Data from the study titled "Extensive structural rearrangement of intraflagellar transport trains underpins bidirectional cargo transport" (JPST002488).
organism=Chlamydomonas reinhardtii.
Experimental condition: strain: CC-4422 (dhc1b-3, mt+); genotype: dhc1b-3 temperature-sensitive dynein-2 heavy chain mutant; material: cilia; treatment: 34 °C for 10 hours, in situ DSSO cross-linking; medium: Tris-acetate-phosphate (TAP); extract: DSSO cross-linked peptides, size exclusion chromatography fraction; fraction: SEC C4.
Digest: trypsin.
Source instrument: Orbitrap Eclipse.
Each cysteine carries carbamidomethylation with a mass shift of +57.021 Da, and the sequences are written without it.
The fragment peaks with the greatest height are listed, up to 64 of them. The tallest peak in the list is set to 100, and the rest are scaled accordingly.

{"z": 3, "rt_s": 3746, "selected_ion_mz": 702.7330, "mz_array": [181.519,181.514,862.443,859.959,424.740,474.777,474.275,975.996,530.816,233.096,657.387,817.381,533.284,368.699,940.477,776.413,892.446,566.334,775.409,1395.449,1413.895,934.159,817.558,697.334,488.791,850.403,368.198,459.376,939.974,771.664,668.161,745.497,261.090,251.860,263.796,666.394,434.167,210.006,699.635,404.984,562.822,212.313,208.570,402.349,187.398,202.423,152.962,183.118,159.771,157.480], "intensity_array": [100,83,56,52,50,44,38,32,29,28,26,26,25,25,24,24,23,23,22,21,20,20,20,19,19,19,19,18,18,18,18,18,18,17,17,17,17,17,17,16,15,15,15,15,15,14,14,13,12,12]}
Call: VRDNLHLVLALSPVGEAFR
Confidence: probable
Elemental formula: C95H156N28O26
Monoisotopic mass: 2105.1746 Da
Error: +1.2 ppm
Bond coverage: 7 of 18
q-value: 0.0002
Matched peaks:
- b6++, 368.198
- b7++, 424.740
- b8++, 474.275
- b8++ iso1, 474.777
- b9++, 530.816
- b10++, 566.334
- b12-H2O++, 657.387
- b12++, 666.394
- y7, 775.409
- y8, 862.443